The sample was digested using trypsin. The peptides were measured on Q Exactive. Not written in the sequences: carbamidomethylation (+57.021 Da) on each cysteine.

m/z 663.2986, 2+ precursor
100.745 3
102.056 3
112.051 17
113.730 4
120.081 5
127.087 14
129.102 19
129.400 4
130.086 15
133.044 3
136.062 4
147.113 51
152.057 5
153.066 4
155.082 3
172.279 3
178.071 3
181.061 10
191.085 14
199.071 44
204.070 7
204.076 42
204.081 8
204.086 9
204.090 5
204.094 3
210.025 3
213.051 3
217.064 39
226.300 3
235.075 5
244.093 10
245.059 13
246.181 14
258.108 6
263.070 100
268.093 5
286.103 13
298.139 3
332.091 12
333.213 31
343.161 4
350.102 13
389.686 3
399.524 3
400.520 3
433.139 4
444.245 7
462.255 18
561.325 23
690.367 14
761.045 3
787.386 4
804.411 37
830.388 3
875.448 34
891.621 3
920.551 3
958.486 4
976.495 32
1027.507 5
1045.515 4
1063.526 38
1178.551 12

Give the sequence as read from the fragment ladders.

In neutral form, the 2+ precursor at m/z 663.2986 has a mass of 1324.583 Da.

The y-ion series, read from the C-terminus, with a start of 19.018 (water plus a proton):
y1 147.113: +128.095 = K
y2 246.181: +99.068 = V
y3 333.213: +87.032 = S
y4 462.255: +129.042 = E
y5 561.325: +99.070 = V
y6 690.367: +129.042 = E
y7 804.411: +114.044 = N
y8 875.448: +71.037 = A
y9 976.495: +101.047 = T
y10 1063.526: +87.031 = S
y11 1178.551: +115.025 = D
The gap from the last y ion to the whole peptide (MH+) is 147.04, which corresponds to M(+15.99)

b series, N-terminal residue first, counted from a proton (1.007):
b2 263.070: +262.063 = tentatively D + M(+15.99), or M + M, order unknown
b3 350.102: +87.032 = S

The peptide comes out as M[+15.9949]DSTANEVESVK, calculated mass 1324.582 Da.

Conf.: very high
Fragment ions: 102.056: E immonium | 129.102: y1-H2O+ | 130.086: y1-NH3+ | 147.113: y1+ | 199.071: b2-CH4SO+ | 235.075: a2+ | 244.093: internal NE | 245.059: b2-H2O+ | 246.181: y2+ | 263.070: b2+ | 286.103: b3-CH4SO+ | 332.091: b3-H2O+ | 333.213: y3+ | 343.161: internal NEV | 350.102: b3+ | 433.139: b4-H2O+ | 444.245: y4-H2O+ | 462.255: y4+ | 561.325: y5+ | 690.367: y6+ | 787.386: y7-NH3+ | 804.411: y7+ | 875.448: y8+ | 958.486: y9-H2O+ | 976.495: y9+ | 1045.515: y10-H2O+ | 1063.526: y10+ | 1178.551: y11+